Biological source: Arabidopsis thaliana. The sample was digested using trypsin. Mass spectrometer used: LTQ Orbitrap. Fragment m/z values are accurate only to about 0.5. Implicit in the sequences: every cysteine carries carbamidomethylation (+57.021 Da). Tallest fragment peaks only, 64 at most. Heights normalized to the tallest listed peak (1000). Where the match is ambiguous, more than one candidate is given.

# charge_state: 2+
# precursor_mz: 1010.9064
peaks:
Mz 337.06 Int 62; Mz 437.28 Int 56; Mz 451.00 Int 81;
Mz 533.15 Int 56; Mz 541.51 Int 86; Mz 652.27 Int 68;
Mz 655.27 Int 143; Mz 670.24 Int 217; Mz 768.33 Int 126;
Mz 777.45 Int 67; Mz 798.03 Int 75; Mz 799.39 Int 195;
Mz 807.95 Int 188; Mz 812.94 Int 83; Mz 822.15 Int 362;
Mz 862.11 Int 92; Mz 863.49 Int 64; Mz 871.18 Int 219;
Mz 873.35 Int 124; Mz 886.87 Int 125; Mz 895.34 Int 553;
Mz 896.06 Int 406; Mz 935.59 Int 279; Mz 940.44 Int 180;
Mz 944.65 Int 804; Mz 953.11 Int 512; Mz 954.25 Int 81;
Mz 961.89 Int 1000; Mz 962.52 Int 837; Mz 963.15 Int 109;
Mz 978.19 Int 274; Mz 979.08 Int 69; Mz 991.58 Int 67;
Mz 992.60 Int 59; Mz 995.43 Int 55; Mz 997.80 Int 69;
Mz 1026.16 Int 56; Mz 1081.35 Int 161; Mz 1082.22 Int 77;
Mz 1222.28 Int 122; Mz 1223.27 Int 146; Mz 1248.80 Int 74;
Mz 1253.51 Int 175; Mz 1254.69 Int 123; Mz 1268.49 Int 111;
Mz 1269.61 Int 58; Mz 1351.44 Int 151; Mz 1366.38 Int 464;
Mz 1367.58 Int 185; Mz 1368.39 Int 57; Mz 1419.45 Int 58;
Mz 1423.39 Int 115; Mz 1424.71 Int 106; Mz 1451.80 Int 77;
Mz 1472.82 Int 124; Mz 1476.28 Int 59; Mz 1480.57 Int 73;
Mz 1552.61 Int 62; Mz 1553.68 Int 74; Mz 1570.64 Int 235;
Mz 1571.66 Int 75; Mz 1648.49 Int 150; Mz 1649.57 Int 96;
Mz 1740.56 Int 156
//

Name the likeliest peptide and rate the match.
KDEPAEES(ph)DGDLGFGLFD [almost certain, 99%]

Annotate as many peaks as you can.
y4 = 451.00, y6 = 655.27, y7 = 768.33, y9 = 940.44, y11 = 1222.28, y12 = 1351.44, y13 = 1480.57, y15 = 1648.49, b6 = 670.24, b7 = 799.39, b9 = 1081.35, b12 = 1366.38, b13 = 1423.39, b14 = 1570.64, b16 = 1740.56, b17++ = 944.65, b6-H2O = 652.27, b12-H3PO4 = 1268.49, b14-H2O = 1552.61, b14-NH3 = 1553.68, b16-H3PO4++ = 822.15, b17-H3PO4++ = 895.34, b5 or b9++ = 541.51, y12-H3PO4 or b11 = 1253.51, prec-H3PO4++ = 961.89, b9 iso1 = 1082.22, b12-H3PO4 iso1 = 1269.61, b14 iso1 = 1571.66, y15 iso1 = 1649.57

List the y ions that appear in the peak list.
y4, y6, y7, y9, y11, y12, y13 and y15.

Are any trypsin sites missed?
The sequence shows 1: after K1.

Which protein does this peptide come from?
Large ribosomal subunit protein P1w (RPP1A, Q8LCW9), residues 95 to 112 (other genes whose proteins hold it: 5).